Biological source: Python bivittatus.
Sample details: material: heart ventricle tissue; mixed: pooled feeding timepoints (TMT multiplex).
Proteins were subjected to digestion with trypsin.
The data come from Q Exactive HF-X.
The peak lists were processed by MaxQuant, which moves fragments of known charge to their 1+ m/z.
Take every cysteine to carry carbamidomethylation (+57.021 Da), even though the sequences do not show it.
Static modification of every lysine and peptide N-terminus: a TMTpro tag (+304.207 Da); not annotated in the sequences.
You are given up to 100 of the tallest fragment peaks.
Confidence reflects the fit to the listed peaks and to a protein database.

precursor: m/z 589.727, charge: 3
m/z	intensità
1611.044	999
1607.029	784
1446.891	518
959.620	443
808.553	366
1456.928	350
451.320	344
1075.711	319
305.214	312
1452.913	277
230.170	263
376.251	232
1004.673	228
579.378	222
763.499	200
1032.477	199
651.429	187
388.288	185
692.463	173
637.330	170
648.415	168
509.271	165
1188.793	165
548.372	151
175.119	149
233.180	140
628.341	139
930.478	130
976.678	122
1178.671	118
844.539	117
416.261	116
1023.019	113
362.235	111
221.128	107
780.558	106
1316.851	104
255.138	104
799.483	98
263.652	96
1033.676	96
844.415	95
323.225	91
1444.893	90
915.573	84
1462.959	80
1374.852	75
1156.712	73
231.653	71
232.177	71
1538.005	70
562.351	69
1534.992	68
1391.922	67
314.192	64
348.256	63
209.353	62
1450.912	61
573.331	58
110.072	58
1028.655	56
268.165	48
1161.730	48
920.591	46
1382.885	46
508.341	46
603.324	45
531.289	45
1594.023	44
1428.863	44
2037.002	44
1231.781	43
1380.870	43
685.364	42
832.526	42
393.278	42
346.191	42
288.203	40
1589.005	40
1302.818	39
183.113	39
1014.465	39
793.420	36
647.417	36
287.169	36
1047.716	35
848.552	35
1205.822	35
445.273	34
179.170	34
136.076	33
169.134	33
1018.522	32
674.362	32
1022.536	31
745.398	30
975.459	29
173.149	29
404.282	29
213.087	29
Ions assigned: 451.320 is y(1), 579.378 is y(2), 692.463 is y(3), 763.499 is y(4), 959.620 is y(6), 1391.922 is y(7), 376.251 is b(1), 808.553 is b(2), 1004.673 is b(4), 1075.711 is b(5), 1188.793 is b(6), 1316.851 is b(7), 562.351 is y(2)-NH3, 348.256 is a(1), 780.558 is a(2), 976.678 is a(4), 1047.716 is a(5), 268.165 is PVA internal, 305.214 is cleaved tag
Best hit: AKPVALQK
Posterior probability: 99%
Competing matches: none in contention
Elemental formula: C63[13C]21H146N14[15N]6O19
Intensity explained: 29%
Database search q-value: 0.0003
Source protein: Transforming acidic coiled-coil-containing protein 1 (TACC1, A0A9F5MTH2)
Position in protein: 83-90
Measured neutral mass: 1766.159 Da